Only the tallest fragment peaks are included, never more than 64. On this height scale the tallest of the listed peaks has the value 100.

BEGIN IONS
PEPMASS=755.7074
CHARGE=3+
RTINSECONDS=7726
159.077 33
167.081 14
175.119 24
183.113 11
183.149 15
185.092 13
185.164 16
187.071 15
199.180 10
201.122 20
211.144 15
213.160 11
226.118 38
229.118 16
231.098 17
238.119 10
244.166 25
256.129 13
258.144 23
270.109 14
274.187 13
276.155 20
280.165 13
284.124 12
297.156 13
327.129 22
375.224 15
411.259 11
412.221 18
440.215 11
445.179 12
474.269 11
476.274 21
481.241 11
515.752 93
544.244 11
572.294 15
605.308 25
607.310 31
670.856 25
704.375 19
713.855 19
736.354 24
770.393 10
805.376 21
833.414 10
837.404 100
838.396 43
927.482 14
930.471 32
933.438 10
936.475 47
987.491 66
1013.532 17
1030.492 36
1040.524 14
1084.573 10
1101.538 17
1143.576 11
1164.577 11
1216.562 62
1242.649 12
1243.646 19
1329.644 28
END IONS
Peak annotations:
- 159.08: a2
- 183.11: int VT-H2O
- 185.16: int LV-CO
- 187.07: b2
- 201.12: int VT
- 213.16: int LV
- 226.12: int PQ
- 229.12: int DL
- 231.10: int TE
- 256.13: a3
- 258.14: y2-H2O
- 276.16: y2
- 284.12: b3
- 297.16: int APQ
- 375.22: y3
- 476.27: y4
- 515.75: b9++
- 607.31: y5
- 736.35: y6
- 837.40: y7
- 927.48: y16++
- 936.48: y8
- 1030.49: b9
- 1101.54: b10
- 1164.58: y10
- 1216.56: b11
- 1329.64: b12
Candidate: DAPQALRDYADLVTEMTVEK
Chance of being right: 99%
Theoretical neutral mass: 2264.0995 Da | Explained intensity: 54% | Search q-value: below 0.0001 | Protein match: Corrinoid adenosyltransferase (cobO, Q5LX46) | Protein positions: 165-184 | Protein's organism: Ruegeria pomeroyi | Stretches of unproven order: D1-A2, A5-Y9, E19-K20
Apparently also in the isolation window: SNPSLLILPGDGIGPEVMAEVR, 3+, precursor 755.40. Ions: y1 175.12, y2 274.19, y4 474.27, y5 605.31, y6 704.38, y7 833.41, y8 930.47, y9 987.49

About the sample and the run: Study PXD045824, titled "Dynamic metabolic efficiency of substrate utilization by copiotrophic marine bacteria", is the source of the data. The study covers Alteromonas macleodii and Ruegeria pomeroyi DSS-3. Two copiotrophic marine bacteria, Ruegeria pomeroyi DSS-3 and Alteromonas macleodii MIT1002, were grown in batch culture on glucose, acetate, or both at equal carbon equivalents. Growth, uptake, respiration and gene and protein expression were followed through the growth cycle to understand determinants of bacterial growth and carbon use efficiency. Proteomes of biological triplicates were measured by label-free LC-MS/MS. Experimental condition: strain: DSS-3; material: cells; medium: acetate. Protein cleavage by trypsin. Acquired on Orbitrap Fusion.